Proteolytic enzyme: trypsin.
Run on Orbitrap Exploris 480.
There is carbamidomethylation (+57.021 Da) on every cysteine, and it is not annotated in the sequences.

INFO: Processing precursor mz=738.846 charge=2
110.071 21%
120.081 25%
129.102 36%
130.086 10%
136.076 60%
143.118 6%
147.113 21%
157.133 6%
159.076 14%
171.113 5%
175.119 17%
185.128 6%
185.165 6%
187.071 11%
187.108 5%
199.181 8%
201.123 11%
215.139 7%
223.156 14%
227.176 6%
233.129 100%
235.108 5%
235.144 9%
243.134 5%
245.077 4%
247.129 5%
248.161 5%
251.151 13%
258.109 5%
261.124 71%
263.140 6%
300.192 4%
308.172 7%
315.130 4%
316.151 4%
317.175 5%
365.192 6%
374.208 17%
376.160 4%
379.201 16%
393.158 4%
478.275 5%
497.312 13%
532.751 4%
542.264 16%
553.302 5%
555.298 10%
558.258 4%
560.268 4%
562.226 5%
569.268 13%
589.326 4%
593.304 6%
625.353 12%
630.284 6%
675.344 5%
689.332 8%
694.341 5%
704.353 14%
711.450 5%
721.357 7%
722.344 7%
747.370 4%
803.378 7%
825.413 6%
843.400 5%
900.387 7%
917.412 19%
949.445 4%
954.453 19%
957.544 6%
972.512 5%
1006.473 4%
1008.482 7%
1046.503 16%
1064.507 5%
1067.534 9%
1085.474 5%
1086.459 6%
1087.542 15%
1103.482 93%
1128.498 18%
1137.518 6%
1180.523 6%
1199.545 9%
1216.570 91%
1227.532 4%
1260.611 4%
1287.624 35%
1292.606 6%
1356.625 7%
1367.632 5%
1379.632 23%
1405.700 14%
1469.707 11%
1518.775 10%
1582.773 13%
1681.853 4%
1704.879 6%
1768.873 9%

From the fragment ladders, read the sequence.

The uncharged mass of the precursor at m/z 738.846 (2+) is 1475.677 Da.

y ions read from the C-terminal end; the starting point is water plus a proton (19.018):
y1 147.113: +128.095 = K
y3 379.201: +232.088 = a gap that may be M + T (this step gives no order)
y4 542.264: +163.063 = Y
y5 689.332: +147.068 = F
y6 803.378: +114.046 = N
y7 917.412: +114.034 = N
y 1103.482: +186.070 = a gap that may be W, or A + D, or E + G (this step gives no order)
y 1216.570: +113.088 = L/I
y 1379.632: +163.062 = Y
Whole peptide (MH+) minus the last y ion: 97.05 = P

From a start of one proton (1.007), the b ions read from the N-terminal end:
b2 261.124: +260.117 = a gap that may be L/I + M(+15.99), or P + Y (this step gives no order)
b3 374.208: +113.084 = L/I
b 560.268: +186.060 = a gap that may be W, or A + D, or E + G (this step gives no order)
b 1199.545: +639.277 = a stretch that the mass alone does not identify
From the end of the b ladder to the whole peptide (MH+, less water): 259.13 = a gap that may be K + M (this step gives no order)

b 1199.545 plus y 379.201 differs from the neutral mass plus two protons by 101.05 = T
b 1199.545 plus y 147.113 differs from the neutral mass plus two protons by 131.03 = M

Combined: PYL(186.060 Da)NNFYTMK. These steps give only the mass of each gap. Mass does not tell L from I, so L stands for either.

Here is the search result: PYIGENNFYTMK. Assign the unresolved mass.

GE accounts for the 186.060 gap (calc. 186.064).
Whole peptide: calculated 1475.676 Da, measured 1475.677.

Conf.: 0.99
What each peak is: 147.113 y1; 379.201 y3; 542.264 y4; 689.332 y5; 803.378 y6; 917.412 y7; 1103.482 y9; 1216.570 y10; 1379.632 y11; 261.124 b2; 374.208 b3; 560.268 b5; 1199.545 b10; 129.102 y1-H2O; 130.086 y1-NH3; 900.387 y7-NH3; 1085.474 y9-H2O; 1086.459 y9-NH3; 233.129 a2; 143.118 int(IG-CO); 159.076 int(GE-CO); 171.113 int(IG); 187.071 int(GE); 376.160 int(NNF); 120.081 imm. F; 136.076 imm. Y